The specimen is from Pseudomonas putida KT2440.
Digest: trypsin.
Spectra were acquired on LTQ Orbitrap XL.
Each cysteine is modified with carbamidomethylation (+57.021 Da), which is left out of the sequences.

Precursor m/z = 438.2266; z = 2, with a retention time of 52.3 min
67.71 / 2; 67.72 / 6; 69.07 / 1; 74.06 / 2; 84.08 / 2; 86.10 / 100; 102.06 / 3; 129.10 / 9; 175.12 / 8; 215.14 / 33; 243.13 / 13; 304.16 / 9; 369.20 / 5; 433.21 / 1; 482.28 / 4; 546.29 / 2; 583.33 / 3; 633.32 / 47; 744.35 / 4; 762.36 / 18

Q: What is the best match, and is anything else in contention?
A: IESLEER
Probability correct: 0.99
Other possibilities: -

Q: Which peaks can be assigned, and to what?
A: y1+ 175.12, y2+ 304.16, y3+ 433.21, y4+ 546.29, y5+ 633.32, y6+ 762.36, b2+ 243.13, y6-H2O+ 744.35, a2+ 215.14, immonium L/I 86.10, immonium E 102.06

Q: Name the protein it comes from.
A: Serine--tRNA ligase (serS, Q88FT2), residues 30 to 36.

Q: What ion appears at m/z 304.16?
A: The ion observed at m/z 304.16 is y2+. It represents the last 2 residues (ER), charge 1+.